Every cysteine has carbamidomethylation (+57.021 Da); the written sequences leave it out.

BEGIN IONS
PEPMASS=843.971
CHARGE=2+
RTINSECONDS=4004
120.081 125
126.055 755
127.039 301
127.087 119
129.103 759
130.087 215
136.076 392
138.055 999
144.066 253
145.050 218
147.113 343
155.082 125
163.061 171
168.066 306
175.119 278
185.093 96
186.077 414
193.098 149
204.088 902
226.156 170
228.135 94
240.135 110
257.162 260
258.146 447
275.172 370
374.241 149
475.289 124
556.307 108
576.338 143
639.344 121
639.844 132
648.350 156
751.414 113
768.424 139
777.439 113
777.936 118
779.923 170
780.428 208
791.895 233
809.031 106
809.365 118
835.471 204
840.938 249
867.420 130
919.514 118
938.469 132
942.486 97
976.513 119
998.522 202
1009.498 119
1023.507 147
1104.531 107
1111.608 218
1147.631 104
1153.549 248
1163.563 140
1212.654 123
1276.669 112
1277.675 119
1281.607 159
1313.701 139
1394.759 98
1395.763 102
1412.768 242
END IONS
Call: KGPKEEVTEITTVQK [99%]
Formula: C73H127N19O26
Explained intensity: 38%
Bonds covered: 11 of 14
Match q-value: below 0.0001
Protein's organism: Bombyx mori
Measured neutral mass: 1685.927 Da
Peaks accounted for: 129.103 is y1-H2O, 130.087 is y1-NH3, 147.113 is y1, 257.162 is y2-H2O, 258.146 is y2-NH3, 275.172 is y2, 374.241 is y3, 475.289 is y4, 556.307 is b10 2+, 576.338 is y5, 648.350 is b12-H2O 2+, 751.414 is y13 2+, 768.424 is b7, 779.923 is y14 2+, 780.428 is y14 2+ iso1, 919.514 is y8, 998.522 is b9, 1111.608 is b10, 1147.631 is y10, 1212.654 is b11, 1276.669 is y11, 1277.675 is y11 iso1, 1313.701 is b12, 1394.759 is b13-H2O, 1395.763 is b13-H2O iso1, 1412.768 is b13

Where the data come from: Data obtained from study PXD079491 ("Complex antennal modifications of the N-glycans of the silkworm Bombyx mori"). This sample is of Bombyx mori origin. Conditions of this sample: extract: HILIC glycopeptide enrichment, trypsin in-solution digest. The digestion used trypsin. Precursors were fragmented using HCD; instrument: Q Exactive HF.